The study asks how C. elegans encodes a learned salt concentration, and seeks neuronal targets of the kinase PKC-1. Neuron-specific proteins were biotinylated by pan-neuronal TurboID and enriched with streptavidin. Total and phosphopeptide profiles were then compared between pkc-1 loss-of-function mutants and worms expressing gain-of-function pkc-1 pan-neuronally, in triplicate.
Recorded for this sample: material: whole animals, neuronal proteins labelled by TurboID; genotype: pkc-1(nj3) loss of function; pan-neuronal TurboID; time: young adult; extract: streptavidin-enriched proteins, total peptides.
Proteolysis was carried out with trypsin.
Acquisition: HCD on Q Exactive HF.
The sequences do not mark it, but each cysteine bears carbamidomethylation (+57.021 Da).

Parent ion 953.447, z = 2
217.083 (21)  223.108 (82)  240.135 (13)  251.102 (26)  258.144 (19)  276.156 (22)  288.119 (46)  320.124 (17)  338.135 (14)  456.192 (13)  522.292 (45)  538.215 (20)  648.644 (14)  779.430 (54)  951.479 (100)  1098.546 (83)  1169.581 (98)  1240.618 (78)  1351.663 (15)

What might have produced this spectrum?
  SYSEAQAAFGDGSLFVEK 99%

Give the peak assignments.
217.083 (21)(SE internal)  223.108 (82)(a2+)  240.135 (13)(?)  251.102 (26)(b2+)  258.144 (19)(y2-H2O+)  276.156 (22)(y2+)  288.119 (46)(SEA internal)  320.124 (17)(b3-H2O+)  338.135 (14)(b3+)  456.192 (13)(?)  522.292 (45)(y4+)  538.215 (20)(b5+)  648.644 (14)(?)  779.430 (54)(y7+)  951.479 (100)(y9+)  1098.546 (83)(y10+)  1169.581 (98)(y11+)  1240.618 (78)(y12+)  1351.663 (15)(y13-NH3+)

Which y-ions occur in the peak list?
y2, y4, y7, y9, y10, y11 and y12.